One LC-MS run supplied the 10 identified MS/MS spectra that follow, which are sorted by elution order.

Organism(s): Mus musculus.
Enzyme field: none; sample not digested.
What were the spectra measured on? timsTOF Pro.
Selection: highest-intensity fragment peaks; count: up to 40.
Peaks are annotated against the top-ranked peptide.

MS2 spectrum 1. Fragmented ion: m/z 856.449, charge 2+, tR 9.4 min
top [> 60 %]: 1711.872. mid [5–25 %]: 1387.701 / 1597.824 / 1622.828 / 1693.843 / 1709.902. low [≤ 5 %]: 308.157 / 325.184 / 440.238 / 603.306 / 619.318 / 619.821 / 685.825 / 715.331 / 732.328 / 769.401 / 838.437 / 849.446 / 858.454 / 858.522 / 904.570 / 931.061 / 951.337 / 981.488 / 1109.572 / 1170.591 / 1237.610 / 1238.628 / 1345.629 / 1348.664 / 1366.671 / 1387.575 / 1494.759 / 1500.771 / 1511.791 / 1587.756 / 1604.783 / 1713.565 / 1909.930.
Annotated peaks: y5 at 603.306, y12 at 1387.701, y13 at 1500.771, y14 at 1597.824, b3 at 325.184, b10 at 1109.572, b11(2+) at 619.318, b12 at 1366.671, b13 at 1494.759, b14 at 1622.828, b3-17 at 308.157, b8-18 at 849.446, b12-18 at 1348.664, precursor at 1711.872
Proposed peptide: NPLPSKETIEQEKQA (0.99)
Modifications: none
Formula: C73H122N20O27
Intensity explained: 69%
Protein: Thymosin beta-4 (Tmsb4x, P20065)
Location: 33-47
Protein's organism: Mus musculus
Measured neutral mass: 1710.883 Da

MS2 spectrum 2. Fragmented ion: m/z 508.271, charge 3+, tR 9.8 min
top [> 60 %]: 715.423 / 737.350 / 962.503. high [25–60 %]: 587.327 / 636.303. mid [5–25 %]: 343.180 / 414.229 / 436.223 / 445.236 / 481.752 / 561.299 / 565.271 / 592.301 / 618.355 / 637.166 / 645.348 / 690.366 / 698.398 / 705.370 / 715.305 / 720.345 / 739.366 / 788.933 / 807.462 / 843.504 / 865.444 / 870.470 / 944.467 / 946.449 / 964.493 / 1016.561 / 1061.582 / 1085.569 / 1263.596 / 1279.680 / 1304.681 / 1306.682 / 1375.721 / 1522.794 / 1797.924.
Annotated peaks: y3 at 436.223, y4 at 565.271, y5 at 636.303, y6 at 737.350, y7 at 865.444, y8 at 962.503, y8(2+) at 481.752, y11 at 1304.681, y12 at 1375.721, b5 at 561.299, b8-17 at 870.470, b11-18(2+) at 592.301, precursor at 1522.794, int. ADKV at 414.229
Proposed peptide: FADKVPKTAENFR (0.99)
Modifications: none
Formula: C69H107N19O20
Intensity explained: 49%
Protein: Peptidyl-prolyl cis-trans isomerase A (Ppia, P17742)
Location: 25-37
Protein's organism: Mus musculus
Measured neutral mass: 1521.791 Da

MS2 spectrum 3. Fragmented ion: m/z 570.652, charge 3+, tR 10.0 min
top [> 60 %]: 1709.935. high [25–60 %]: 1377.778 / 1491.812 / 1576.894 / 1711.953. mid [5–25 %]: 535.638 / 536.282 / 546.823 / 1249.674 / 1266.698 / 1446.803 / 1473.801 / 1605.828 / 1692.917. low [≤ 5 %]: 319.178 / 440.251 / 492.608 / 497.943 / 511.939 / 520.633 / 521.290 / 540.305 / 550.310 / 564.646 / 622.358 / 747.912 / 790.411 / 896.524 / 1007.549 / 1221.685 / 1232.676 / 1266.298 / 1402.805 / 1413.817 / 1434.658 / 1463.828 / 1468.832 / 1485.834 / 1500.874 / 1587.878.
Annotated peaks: y11 at 1266.698, b7(2+) at 440.251, b8 at 1007.549, b10 at 1249.674, b11 at 1377.778, b12 at 1491.812, b4-17 at 540.305, b5-17(2+) at 319.178, b12-18 at 1473.801, b13-17 at 1587.878, a10 at 1221.685, precursor-18(3+) at 564.646, precursor at 1709.935
Proposed peptide: MRRLPPQQIEKNLS (0.90)
Modifications: none
Formula: C73H128N24O21S
Intensity explained: 56%
Measured neutral mass: 1708.934 Da

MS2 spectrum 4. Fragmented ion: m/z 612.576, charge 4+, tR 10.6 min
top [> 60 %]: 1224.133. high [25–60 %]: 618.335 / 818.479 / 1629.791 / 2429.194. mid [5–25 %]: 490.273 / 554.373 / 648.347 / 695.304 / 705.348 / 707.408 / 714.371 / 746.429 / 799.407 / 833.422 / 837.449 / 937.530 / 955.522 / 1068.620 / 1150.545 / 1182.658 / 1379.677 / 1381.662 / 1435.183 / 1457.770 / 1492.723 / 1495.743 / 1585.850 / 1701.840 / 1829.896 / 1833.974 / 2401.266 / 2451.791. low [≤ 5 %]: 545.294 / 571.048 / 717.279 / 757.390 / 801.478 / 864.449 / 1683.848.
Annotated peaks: y4 at 490.273, y5 at 618.335, y6 at 746.429, y13 at 1492.723, y14 at 1629.791, b7 at 818.479, b8 at 955.522, b9 at 1068.620, b10 at 1182.658, b13(2+) at 757.390, b15 at 1701.840, b8-18 at 937.530, b12-17(2+) at 705.348, b13-18 at 1495.743, b14-17(2+) at 799.407, b15-18 at 1683.848, precursor(2+) at 1224.133
Proposed peptide: ALRFTTKHLNDESTSKQIRAM (0.90)
Modifications: none
Formula: C104H175N33O33S
Intensity explained: 59%
Protein: CYFIP-related Rac1 interactor A (Cyria, Q8BHZ0)
Location: 301-321
Protein's organism: Mus musculus
Measured neutral mass: 2446.275 Da

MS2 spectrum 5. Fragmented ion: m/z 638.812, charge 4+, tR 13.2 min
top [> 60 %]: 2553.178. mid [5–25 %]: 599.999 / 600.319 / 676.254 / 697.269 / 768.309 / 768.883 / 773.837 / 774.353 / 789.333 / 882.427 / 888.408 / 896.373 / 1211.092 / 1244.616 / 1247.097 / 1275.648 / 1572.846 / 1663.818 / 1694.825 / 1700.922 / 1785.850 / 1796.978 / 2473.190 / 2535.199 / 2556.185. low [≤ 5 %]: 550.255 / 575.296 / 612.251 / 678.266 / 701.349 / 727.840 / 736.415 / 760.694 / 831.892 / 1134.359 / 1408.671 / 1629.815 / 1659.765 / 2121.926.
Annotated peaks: y5 at 697.269, y6 at 768.309, y7 at 896.373, y12 at 1408.671, y13(2+) at 768.883, y15(2+) at 882.427, b5 at 676.254, b6 at 789.333, b7 at 888.408
Proposed peptide: (ac)-M(ox)DKNELVQKAKLAEQAERYDD (0.90)
Modifications: acetylation on the N-terminus and oxidation on M1
Formula: C107H174N30O40S
Intensity explained: 18%
Measured neutral mass: 2551.219 Da

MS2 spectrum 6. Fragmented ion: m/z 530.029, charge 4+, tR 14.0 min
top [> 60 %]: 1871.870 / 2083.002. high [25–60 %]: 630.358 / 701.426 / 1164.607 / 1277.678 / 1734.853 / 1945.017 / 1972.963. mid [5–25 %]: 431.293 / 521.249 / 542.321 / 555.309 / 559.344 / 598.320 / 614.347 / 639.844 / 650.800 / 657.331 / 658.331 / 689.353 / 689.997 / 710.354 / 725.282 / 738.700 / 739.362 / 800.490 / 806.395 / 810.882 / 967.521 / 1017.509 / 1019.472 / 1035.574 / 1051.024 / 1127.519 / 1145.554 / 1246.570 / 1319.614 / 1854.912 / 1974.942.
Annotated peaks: y4 at 431.293, y5 at 559.344, y7 at 701.426, y8 at 800.490, y18 at 1945.017, b11 at 1246.570, y5-17 at 542.321, b12-17(2+) at 650.800, b18-17 at 1854.912
Proposed peptide: GDEETVRKAMEAVAAQGKVK (0.90)
Modifications: none
Formula: C88H153N27O31S
Intensity explained: 22%
Protein: Phosphoglycerate mutase 1 (Pgam1, Q9DBJ1)
Location: 234-253
Protein's organism: Mus musculus
Measured neutral mass: 2116.087 Da

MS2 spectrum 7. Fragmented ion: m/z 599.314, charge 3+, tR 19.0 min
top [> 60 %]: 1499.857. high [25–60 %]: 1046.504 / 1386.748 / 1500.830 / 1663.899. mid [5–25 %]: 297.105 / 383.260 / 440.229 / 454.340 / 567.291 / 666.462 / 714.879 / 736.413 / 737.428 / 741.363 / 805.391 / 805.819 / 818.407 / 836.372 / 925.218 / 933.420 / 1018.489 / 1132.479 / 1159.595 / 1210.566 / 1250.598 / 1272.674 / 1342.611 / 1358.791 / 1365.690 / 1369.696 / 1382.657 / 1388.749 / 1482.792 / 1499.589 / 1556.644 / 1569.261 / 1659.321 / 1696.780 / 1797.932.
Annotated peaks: y2 at 297.105, y9 at 1132.479, y11 at 1342.611, b4 at 454.340, b12 at 1386.748, b13 at 1499.857, b13-17 at 1482.792
Proposed peptide: VKLLPLNDCRYALYD (0.90)
Modifications: none
Formula: C82H130N20O23S
Intensity explained: 34%
Protein: Cofilin-2 (Cfl2, P45591)
Location: 72-86
Protein's organism: Mus musculus
Measured neutral mass: 1794.920 Da

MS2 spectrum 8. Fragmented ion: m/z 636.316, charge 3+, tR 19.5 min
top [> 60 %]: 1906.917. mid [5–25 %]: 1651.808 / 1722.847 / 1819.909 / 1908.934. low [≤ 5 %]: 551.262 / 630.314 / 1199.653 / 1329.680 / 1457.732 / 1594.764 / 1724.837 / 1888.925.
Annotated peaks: y12 at 1199.653, y14 at 1457.732, y16 at 1651.808, y17 at 1722.847, y18 at 1819.909, precursor-18(3+) at 630.314
Proposed peptide: SPAGHEEAKRGGQALRDAG (0.90)
Modifications: none
Formula: C77H127N29O28
Intensity explained: 23%
Protein: Phosphoglycerate mutase 1 (Pgam1, Q9DBJ1)
Location: 31-49
Protein's organism: Mus musculus
Measured neutral mass: 1905.926 Da

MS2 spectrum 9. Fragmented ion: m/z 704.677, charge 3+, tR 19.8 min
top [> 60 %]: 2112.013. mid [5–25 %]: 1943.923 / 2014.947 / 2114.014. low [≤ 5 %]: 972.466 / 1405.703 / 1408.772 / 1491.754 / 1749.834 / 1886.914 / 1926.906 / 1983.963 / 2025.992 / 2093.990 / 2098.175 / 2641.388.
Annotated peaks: y14 at 1491.754, y16 at 1749.834, y17 at 1886.914, y18 at 1943.923, y18(2+) at 972.466, y19 at 2014.947, y18-17 at 1926.906, precursor at 2112.013
Proposed peptide: PAGHEEAKRGGQALRDAGYE (0.90)
Modifications: none
Formula: C88H138N30O31
Intensity explained: 85%
Protein: Phosphoglycerate mutase 1 (Pgam1, Q9DBJ1)
Location: 32-51
Protein's organism: Mus musculus
Measured neutral mass: 2111.009 Da

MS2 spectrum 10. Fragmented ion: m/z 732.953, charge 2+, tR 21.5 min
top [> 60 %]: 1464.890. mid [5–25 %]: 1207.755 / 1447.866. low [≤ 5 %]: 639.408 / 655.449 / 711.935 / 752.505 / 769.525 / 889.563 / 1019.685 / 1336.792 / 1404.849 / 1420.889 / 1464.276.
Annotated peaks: y8 at 1019.685, y10 at 1207.755, y11 at 1336.792, y6-17 at 752.505, y7-17 at 889.563
Proposed peptide: KESTLHLVLRLR (0.90)
Modifications: none
Formula: C65H117N21O17
Intensity explained: 9%
Measured neutral mass: 1463.891 Da